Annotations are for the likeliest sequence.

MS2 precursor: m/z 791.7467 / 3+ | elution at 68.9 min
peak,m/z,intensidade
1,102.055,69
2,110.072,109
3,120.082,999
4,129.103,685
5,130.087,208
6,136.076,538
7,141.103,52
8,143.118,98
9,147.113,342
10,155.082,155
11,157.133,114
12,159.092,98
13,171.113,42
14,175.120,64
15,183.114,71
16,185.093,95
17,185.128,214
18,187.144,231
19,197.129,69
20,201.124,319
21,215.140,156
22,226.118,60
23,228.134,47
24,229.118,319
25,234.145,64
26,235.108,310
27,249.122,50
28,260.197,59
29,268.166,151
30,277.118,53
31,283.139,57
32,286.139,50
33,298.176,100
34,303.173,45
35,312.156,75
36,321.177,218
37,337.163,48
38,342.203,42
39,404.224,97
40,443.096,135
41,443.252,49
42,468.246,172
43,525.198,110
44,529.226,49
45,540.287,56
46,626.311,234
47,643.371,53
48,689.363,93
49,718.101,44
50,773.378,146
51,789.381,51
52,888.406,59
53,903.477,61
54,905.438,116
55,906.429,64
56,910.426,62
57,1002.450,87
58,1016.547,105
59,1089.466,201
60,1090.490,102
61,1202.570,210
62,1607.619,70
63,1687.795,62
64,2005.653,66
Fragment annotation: y1+ at 147.113 | y2+ at 234.145 | y3+ at 321.177 | y4+ at 468.246 | y6+ at 626.311 | y7+ at 773.378 | y8+ at 888.406 | y9+ at 1002.450 | y10+ at 1089.466 | y11+ at 1202.570 | b2+ at 229.118 | b3+ at 342.203 | b4+ at 443.252 | y1-H2O+ at 129.103 | y1-NH3+ at 130.087 | a2+ at 201.124 | int. LG-CO at 143.118 | int. LG at 171.113 | int. IT-CO at 187.144 | int. IT-H2O at 197.129 | int. IT at 215.140 | int. FS at 235.108 | int. LGD at 286.139 | immonium F at 120.082
Top candidate: LDITTLGDKTILSNDFSAFSSK [99%]
Mods: none
Formula: C105H169N25O37
Explained intensity: 59%
Bonds covered: 13 of 21
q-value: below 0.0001
Precursor neutral mass: 2372.218 Da

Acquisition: The sample: material: cell pellet. Enzymatic digestion was performed using trypsin. MS/MS acquired on Q Exactive.